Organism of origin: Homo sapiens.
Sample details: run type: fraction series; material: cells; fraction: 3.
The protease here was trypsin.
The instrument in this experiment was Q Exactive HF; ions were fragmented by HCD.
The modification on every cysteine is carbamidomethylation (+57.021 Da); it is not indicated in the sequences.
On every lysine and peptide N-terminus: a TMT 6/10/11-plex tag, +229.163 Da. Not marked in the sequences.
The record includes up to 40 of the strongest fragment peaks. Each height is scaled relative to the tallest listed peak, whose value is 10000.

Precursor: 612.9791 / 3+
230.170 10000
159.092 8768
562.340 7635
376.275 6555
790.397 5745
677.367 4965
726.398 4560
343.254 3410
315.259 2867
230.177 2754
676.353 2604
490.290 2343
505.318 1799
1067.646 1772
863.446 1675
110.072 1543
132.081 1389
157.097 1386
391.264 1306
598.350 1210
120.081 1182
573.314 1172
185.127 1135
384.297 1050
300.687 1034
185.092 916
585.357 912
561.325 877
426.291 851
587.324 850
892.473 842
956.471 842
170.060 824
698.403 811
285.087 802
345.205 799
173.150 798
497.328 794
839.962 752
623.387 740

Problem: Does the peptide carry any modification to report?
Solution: Yes - oxidation on M2.

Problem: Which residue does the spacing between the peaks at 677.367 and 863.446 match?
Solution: The gap equals 186.079 and corresponds to tryptophan (W), which has a residue mass of 186.079.

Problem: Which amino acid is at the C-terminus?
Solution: Lysine, symbol K.

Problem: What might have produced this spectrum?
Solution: IM(ox)ADNPSWDGEK, probability 99%

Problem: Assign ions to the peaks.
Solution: PS-CO internal at 157.097; immonium W at 159.092; PS internal at 185.092; cleaved tag at 230.170; a1 at 315.259; b1 at 343.254; y1 at 376.275; b2-CH4SO at 426.291; b2 at 490.290; b3-CH4SO at 497.328; y2 at 505.318; b3 at 561.325; y3 at 562.340; b4 at 676.353; y4 at 677.367; b5-CH4SO at 726.398; b5 at 790.397; y5 at 863.446; b7-H2O at 956.471

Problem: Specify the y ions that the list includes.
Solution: y1, y2, y3, y4 and y5.

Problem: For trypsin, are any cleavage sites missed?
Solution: The peptide contains none.